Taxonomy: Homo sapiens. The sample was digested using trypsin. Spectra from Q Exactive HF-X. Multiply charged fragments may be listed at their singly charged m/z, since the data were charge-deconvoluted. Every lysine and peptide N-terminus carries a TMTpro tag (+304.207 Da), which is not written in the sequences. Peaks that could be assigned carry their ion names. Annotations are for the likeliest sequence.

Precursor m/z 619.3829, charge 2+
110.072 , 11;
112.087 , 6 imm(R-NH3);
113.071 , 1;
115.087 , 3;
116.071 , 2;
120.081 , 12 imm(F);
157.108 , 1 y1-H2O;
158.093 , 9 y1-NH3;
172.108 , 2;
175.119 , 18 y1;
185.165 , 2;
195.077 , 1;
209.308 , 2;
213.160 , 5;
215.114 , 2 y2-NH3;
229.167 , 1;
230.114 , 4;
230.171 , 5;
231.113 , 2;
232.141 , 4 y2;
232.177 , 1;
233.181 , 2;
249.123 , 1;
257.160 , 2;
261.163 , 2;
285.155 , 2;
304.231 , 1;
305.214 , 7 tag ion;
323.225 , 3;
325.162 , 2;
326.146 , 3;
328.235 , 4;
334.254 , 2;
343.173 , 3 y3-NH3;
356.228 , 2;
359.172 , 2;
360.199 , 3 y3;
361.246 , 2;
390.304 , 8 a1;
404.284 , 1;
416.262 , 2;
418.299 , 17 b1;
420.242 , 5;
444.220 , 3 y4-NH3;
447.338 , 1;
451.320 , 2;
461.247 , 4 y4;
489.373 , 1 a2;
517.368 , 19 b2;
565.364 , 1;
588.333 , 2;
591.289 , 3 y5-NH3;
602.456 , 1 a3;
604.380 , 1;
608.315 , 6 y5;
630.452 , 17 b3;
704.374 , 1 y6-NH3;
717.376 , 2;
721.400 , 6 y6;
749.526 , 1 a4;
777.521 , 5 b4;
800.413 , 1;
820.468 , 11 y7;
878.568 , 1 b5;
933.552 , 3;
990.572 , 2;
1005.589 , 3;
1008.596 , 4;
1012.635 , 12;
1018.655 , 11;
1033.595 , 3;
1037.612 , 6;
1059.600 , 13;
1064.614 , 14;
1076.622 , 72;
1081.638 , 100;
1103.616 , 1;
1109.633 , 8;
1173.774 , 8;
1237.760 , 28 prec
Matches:
1. IVIFTQGR: 99%
Modified residues: only the fixed ones | Formula: C51[13C]7H97N13[15N]2O14 | Monoisotopic mass: 1236.7515 Da | Mass error: -0.2 ppm | Share of listed intensity explained: 36% | Cleavages seen: 7 of 7 | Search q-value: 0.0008 | Protein: Adenosine kinase (ADK, P55263) | Location: 278-285 | Species: Homo sapiens | Neutral mass: 1236.751 Da | Residues the ladder does not order: none